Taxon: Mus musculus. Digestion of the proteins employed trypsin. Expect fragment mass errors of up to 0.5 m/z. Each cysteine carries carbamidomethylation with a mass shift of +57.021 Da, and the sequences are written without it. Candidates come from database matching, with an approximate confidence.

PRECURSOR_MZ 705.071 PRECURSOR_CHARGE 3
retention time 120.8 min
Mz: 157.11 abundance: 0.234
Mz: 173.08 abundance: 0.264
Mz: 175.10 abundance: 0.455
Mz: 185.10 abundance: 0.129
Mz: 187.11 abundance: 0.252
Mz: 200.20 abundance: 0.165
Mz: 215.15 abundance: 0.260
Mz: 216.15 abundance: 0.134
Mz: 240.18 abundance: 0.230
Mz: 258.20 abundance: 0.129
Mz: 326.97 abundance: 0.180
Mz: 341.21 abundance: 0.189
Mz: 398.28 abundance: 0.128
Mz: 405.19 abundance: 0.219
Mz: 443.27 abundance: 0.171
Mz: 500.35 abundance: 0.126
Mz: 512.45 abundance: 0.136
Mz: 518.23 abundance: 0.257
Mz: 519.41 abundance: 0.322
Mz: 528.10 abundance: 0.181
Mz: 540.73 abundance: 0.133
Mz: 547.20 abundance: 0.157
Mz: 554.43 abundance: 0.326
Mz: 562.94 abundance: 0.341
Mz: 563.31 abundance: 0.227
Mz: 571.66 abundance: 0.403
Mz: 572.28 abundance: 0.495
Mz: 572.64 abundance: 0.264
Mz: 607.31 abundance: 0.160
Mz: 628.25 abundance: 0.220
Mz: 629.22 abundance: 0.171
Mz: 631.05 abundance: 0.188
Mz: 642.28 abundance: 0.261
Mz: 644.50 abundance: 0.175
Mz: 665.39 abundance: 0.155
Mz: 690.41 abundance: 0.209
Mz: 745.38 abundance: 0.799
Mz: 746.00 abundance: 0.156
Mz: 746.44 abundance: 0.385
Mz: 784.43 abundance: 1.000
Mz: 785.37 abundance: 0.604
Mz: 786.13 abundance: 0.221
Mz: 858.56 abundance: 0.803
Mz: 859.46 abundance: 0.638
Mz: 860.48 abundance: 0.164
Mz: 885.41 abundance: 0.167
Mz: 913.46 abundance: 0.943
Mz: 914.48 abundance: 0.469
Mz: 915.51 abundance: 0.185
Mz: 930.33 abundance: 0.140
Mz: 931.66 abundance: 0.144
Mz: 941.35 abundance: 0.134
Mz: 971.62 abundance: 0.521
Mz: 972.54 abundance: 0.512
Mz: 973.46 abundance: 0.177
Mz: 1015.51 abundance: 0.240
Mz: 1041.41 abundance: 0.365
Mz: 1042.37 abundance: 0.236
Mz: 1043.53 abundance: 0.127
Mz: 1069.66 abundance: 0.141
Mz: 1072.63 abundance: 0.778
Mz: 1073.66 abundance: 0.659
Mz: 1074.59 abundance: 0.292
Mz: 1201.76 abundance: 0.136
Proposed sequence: AIRGLGTDEKTLINILTER
Confidence: confident
Other contenders: none found
PTMs: none
From protein: Annexin A3 (Anxa3, O35639)
Organism: Mus musculus
Residues the ladder does not order: A1-I2, L5-D8, N14-I15, T17-E18
What each peak is: 157.11 = a2 or y1-18, 175.10 = y1, 185.10 = b2, 341.21 = b3, 398.28 = b4, 405.19 = y3, 512.45 = b10-18^2+, 518.23 = y4, 562.94 = b11-18^2+, 572.28 = b11^2+, 628.25 = b12^2+, 665.39 = y11^2+, 745.38 = y6, 784.43 = b8, 785.37 = b8 isotope, 858.56 = y7 or y15^2+, 913.46 = b9, 914.48 = b9 isotope, 971.62 = y8, 1041.41 = b10, 1042.37 = b10 isotope, 1072.63 = y9, 1073.66 = y9 isotope